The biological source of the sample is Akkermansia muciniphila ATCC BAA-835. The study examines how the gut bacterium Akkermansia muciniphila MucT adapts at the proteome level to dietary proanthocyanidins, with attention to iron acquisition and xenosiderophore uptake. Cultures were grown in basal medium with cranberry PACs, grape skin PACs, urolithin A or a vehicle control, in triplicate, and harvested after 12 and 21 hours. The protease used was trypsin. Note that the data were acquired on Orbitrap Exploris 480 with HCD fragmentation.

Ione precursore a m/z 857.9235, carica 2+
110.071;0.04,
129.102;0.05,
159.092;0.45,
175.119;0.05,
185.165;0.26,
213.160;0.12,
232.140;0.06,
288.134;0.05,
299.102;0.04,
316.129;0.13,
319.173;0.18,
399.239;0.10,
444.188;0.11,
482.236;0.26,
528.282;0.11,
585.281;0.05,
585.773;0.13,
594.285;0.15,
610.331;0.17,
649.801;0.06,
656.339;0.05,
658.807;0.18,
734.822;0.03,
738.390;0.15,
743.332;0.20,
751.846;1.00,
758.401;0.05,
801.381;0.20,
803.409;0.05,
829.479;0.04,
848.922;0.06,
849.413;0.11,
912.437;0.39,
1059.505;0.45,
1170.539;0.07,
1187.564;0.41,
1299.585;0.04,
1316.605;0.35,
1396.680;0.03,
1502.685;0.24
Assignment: LVWEQFC(pam)QKYSGR (confidence 0.90)
Formula: C78H115N21O21S
Precursor error: +1.6 ppm
Explained intensity: 96%
Precursor neutral mass: 1713.832 Da
Residues whose order the peaks leave open: none
Annotated peaks:
m/z 159.092: imm W
m/z 175.119: y1
m/z 185.165: a2
m/z 213.160: b2
m/z 232.140: y2
m/z 288.134: internal WE-CO
m/z 316.129: internal WE
m/z 319.173: y3
m/z 399.239: b3
m/z 444.188: internal WEQ
m/z 482.236: y4
m/z 528.282: b4
m/z 585.281: y9-H2O^2+
m/z 585.773: y9-NH3^2+
m/z 594.285: y9^2+
m/z 610.331: y5
m/z 649.801: y10-H2O^2+
m/z 656.339: b5
m/z 658.807: y10^2+
m/z 738.390: y6
m/z 743.332: y11-NH3^2+
m/z 751.846: y11^2+
m/z 801.381: y12^2+
m/z 803.409: b6
m/z 848.922: precursor-H2O^2+
m/z 849.413: precursor-NH3^2+
m/z 912.437: y7
m/z 1059.505: y8
m/z 1170.539: y9-NH3
m/z 1187.564: y9
m/z 1299.585: y10-NH3
m/z 1316.605: y10
m/z 1396.680: b10
m/z 1502.685: y11